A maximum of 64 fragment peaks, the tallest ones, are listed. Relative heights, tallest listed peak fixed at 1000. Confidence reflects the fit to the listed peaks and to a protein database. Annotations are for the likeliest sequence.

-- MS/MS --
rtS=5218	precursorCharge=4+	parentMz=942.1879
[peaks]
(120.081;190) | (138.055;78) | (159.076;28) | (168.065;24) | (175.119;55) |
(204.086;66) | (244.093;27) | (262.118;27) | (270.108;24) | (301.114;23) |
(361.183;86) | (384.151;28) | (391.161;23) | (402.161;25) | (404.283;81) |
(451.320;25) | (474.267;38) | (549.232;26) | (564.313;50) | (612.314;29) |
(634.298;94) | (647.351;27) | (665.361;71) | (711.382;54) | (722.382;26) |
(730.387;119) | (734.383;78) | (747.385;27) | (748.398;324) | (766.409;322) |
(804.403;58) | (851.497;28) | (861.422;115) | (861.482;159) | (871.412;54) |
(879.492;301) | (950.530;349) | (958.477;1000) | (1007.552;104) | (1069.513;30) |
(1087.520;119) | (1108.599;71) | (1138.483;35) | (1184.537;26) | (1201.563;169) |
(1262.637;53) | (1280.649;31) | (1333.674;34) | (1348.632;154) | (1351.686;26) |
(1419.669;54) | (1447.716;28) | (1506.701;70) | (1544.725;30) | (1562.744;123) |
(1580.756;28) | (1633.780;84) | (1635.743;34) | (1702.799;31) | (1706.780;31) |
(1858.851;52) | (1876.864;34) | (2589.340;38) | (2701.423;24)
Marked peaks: 120.081 immonium F | 159.076 int(GT) | 175.119 y1 | 244.093 int(NE) | 262.118 int(FN) | 301.114 int(DAN) | 361.183 y3 | 391.161 int(FNE) | 404.283 b1 | 474.267 y4 | 564.313 b2 | 634.298 y5 | 647.351 b3-H2O | 665.361 b3 | 747.385 y6 | 748.398 b4-H2O | 766.409 b4 | 804.403 y7 | 851.497 a5 | 861.422 y8 | 861.482 b5-H2O | 879.492 b5 | 950.530 b6 | 958.477 y9 | 1007.552 b7 | 1069.513 y10-H2O | 1087.520 y10 | 1108.599 b8 | 1184.537 y11-NH3 | 1201.563 y11 | 1262.637 b10-H2O | 1280.649 b10 | 1333.674 b11-H2O | 1348.632 y12 | 1351.686 b11 | 1419.669 y13 | 1447.716 b12-H2O | 1506.701 y14 | 1562.744 b13-H2O | 1580.756 b13 | 1633.780 b14-H2O | 1635.743 y15 | 1706.780 y16
Peptide: (tmtpro)-VC(cam)TTLAGTGDANDASSSFAESAFNEPGGLC(cam)IGER [0.99]
Elemental formula: C150[13C]7H246N42[15N]2O59S2
Calculated mass: 3764.7219 Da
Error: +0.2 ppm
Backbone bonds with an ion: 26 of 33
Protein: NHL repeat containing 2 (Nhlrc2, A0ABK0M4I3)
Residues: 508-541
Species: Rattus norvegicus
Neutral mass: 3764.722 Da

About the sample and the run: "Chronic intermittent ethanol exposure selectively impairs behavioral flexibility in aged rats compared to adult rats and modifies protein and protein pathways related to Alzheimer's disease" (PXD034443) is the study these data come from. Derived from Rattus norvegicus. Sample conditions: material: hippocampus; time: young adult (8 weeks old at start); tmt mix: ethanol gavage and water gavage rats; fraction: 17. Digested with trypsin. Spectrometer: Q Exactive HF.